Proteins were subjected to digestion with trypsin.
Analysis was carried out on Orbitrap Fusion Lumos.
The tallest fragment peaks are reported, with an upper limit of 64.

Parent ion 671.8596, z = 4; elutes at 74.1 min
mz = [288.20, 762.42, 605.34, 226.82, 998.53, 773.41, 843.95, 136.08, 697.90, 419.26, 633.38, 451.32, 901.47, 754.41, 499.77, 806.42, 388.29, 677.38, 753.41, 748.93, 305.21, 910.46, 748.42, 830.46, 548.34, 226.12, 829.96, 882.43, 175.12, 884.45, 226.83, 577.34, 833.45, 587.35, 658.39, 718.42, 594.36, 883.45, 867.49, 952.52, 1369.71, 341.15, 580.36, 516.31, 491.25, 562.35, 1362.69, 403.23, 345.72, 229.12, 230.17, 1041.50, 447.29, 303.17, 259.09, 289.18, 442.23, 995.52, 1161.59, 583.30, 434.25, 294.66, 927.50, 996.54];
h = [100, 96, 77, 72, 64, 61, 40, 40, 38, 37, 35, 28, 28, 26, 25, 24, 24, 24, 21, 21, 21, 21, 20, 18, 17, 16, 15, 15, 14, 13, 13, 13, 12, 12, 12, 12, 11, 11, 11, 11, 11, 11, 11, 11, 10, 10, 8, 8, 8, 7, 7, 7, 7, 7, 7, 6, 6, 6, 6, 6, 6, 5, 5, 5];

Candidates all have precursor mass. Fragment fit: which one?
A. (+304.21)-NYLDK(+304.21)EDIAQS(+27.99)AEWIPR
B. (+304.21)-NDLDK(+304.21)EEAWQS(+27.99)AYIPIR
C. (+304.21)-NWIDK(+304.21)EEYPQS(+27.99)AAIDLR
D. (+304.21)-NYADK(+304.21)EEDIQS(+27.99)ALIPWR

It is C, (+304.21)-NWIDK(+304.21)EEYPQS(+27.99)AAIDLR.

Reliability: good
Peak identities: {"imm Y": 136.08, "y1": 175.12, "internal PQ": 226.12, "internal ID": 229.12, "internal EE": 259.09, "y2": 288.20, "tag ion": 305.21, "internal PQS(+27.99)": 341.15, "y3": 403.23, "b1": 419.26, "y8-H2O++": 442.23, "y9-NH3++": 491.25, "y9++": 499.77, "y4": 516.31, "internal DK(+304.21)": 548.34, "internal K(+304.21)E": 562.35, "a2": 577.34, "y5": 587.35, "b2": 605.34, "b5++": 633.38, "y6": 658.39, "internal DK(+304.21)E": 677.38, "b6++": 697.90, "b3": 718.42, "b7-H2O++": 753.41, "b7++": 762.42, "y7": 773.41, "internal DK(+304.21)EE": 806.42, "b4": 833.45, "b8++": 843.95, "y8-NH3": 884.45, "y8": 901.47, "y9": 998.53, "y10": 1161.59}